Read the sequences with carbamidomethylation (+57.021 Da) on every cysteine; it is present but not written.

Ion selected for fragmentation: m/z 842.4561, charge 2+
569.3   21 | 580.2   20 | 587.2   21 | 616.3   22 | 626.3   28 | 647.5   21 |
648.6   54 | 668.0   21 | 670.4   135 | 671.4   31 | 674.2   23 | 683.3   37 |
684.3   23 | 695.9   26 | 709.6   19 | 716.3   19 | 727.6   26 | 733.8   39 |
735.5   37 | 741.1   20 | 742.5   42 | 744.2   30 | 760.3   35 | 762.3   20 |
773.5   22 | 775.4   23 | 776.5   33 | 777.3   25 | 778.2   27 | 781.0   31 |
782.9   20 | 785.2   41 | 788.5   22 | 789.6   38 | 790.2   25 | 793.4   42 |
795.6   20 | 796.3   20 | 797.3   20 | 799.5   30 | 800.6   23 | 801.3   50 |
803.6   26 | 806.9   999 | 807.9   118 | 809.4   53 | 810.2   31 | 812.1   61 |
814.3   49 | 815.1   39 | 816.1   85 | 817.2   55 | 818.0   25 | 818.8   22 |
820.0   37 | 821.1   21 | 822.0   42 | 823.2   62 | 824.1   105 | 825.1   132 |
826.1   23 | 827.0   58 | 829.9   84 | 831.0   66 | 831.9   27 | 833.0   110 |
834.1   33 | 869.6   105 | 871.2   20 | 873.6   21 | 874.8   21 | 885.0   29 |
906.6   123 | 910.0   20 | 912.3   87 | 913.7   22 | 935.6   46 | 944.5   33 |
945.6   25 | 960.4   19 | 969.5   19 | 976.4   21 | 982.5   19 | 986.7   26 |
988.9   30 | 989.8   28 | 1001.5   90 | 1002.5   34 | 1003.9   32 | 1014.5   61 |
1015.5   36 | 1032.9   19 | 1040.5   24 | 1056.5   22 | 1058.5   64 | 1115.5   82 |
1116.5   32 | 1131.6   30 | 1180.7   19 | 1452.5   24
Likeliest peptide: DVIGLAGGPAYPVELGR (fairly confident)
PTMs: none
Elemental formula: C76H122N20O23
Error: -0.9 ppm
Intensity explained: 14%
Cleavages seen: 4 of 16
Stretches of unproven order: D1-A6, P9-Y11, P12-R17
Marked peaks: y6 670.4, y9 1001.5, y10 1058.5, y11 1115.5, b6 569.3, b7 626.3, b8 683.3, b11 1014.5, y10-18 1040.5, y6 M+1 671.4, y9 M+1 1002.5, b11 M+1 1015.5, y11 M+1 1116.5

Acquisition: Protease: trypsin. Precursor fragmentation: CID. MS2 resolution: low (0.5 m/z tolerance).